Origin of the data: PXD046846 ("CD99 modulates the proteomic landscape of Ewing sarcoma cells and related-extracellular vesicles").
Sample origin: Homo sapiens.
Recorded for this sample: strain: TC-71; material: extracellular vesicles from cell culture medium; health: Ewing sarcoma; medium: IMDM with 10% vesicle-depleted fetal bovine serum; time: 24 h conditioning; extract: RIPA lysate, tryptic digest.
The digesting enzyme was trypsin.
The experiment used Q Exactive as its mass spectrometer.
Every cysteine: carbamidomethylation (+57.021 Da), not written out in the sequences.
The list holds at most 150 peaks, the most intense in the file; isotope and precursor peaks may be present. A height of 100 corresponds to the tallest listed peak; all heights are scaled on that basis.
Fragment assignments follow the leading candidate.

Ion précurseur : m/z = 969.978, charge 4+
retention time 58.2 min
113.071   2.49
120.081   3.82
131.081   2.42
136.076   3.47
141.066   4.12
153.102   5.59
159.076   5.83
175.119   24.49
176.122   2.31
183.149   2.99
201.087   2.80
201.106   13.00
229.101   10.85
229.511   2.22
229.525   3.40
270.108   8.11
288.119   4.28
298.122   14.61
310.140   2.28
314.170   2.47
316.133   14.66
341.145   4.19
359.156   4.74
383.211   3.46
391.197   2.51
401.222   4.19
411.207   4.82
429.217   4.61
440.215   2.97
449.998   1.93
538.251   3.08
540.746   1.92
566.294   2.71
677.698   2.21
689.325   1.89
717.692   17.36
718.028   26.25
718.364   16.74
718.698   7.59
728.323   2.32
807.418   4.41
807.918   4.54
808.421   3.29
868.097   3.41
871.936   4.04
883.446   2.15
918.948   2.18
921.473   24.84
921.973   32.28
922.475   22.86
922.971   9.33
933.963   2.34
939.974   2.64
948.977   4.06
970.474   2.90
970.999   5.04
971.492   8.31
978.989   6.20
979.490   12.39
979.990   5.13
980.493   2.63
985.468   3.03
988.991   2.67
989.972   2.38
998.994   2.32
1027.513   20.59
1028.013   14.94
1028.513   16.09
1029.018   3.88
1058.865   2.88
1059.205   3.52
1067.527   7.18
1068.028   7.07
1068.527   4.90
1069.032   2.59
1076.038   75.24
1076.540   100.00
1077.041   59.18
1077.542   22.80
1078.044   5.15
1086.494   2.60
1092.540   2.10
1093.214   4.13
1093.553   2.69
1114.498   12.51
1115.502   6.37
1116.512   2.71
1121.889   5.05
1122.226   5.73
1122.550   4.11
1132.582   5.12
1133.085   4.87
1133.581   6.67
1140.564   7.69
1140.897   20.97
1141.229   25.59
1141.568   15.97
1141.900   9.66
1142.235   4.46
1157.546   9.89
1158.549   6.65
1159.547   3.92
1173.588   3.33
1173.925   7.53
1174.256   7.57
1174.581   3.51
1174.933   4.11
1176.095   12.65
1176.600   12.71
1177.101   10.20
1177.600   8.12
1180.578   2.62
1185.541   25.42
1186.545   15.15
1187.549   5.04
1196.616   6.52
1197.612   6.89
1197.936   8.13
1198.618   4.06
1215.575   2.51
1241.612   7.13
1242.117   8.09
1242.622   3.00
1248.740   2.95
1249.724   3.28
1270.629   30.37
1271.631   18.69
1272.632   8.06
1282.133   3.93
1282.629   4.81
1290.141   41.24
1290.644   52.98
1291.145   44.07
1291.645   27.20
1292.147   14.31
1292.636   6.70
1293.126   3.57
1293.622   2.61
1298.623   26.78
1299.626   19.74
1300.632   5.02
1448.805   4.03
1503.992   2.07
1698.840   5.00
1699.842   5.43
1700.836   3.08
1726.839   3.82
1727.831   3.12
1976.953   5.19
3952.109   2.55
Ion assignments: 175.119 [y1 +R], 566.294 [y4 +LYD], 1196.616 [y9], 807.418 [y12++ +FNR], 871.936 [y13++ +E], 921.473 [y14++ +V], 978.989 [y15++ +D], 1027.513 [y16++ +P], 1076.038 [y17++ +P], 717.692 [y17+++], 1132.582 [y18++ +L], 1176.095 [y19++ +S], 1241.612 [y20++ +M], 1290.141 [y21++ +P], 1058.865 [y26+++], 1092.540 [y27+++ +T], 1140.564 [y29+++ +GS], 1173.588 [y30+++ +V], 159.076 [b2 +GT], 288.119 [b3 +E], 359.156 [b4 +A], 1114.498 [b11], 1185.541 [b12 +A], 1298.623 [b13 +I], 1726.839 [b17], 411.207 [y6-H2O++], 1067.527 [y17-NH3++], 141.066 [b2-H2O], 270.108 [b3-H2O], 341.145 [b4-H2O], 440.215 [b5-H2O], 131.081 [a2], 1157.546 [a12], 1270.629 [a13], 1698.840 [a17], 201.087 [internal EA], 201.106 [internal PM-CO], 229.101 [internal PM], 298.122 [internal PMS-H2O], 310.140 [internal PPD], 316.133 [internal PMS], 429.217 [internal IPMS], 538.251 [internal PPDVE], 120.081 [imm F], 136.076 [imm Y], 176.122 [y1 isotope], 718.028 [y17+++ isotope], 718.364 [y17+++ 2nd isotope], 718.698 [y17+++ 3rd isotope], 807.918 [y12++ isotope], 808.421 [y12++ 2nd isotope], 921.973 [y14++ isotope], 922.475 [y14++ 2nd isotope], 922.971 [y14++ 3rd isotope], 979.490 [y15++ isotope], 979.990 [y15++ 2nd isotope], 980.493 [y15++ 3rd isotope], 1028.013 [y16++ isotope], 1028.513 [y16++ 2nd isotope], 1029.018 [y16++ 3rd isotope], 1059.205 [y26+++ isotope], 1068.028 [y17-NH3++ isotope], 1068.527 [y17-NH3++ 2nd isotope], 1069.032 [y17-NH3++ 3rd isotope], 1076.540 [y17++ isotope], 1077.041 [y17++ 2nd isotope], 1077.542 [y17++ 3rd isotope], 1115.502 [b11 isotope], 1116.512 [b11 2nd isotope], 1133.085 [y18++ isotope], 1133.581 [y18++ 2nd isotope], 1140.897 [y29+++ isotope], 1141.229 [y29+++ 2nd isotope], 1141.568 [y29+++ 3rd isotope], 1158.549 [a12 isotope], 1159.547 [a12 2nd isotope], 1173.925 [y30+++ isotope], 1174.256 [y30+++ 2nd isotope], 1174.581 [y30+++ 3rd isotope], 1176.600 [y19++ isotope], 1177.101 [y19++ 2nd isotope], 1177.600 [y19++ 3rd isotope], 1186.545 [b12 isotope], 1187.549 [b12 2nd isotope], 1197.612 [y9 isotope], 1198.618 [y9 2nd isotope], 1242.117 [y20++ isotope], 1242.622 [y20++ 2nd isotope], 1271.631 [a13 isotope], 1272.632 [a13 2nd isotope], 1290.644 [y21++ isotope], 1291.145 [y21++ 2nd isotope], 1291.645 [y21++ 3rd isotope], 1299.626 [b13 isotope], 1300.632 [b13 2nd isotope], 1699.842 [a17 isotope], 1700.836 [a17 2nd isotope], 1727.831 [b17 isotope]
Candidate sequences:
#1 GTEAVGSTFLEAIPMSLPPDVEFNRPFLCILYDR and a sodium ion in place of a proton (+21.982 Da), position not fixed by the fragments - 90%
Measured neutral mass: 3875.883 Da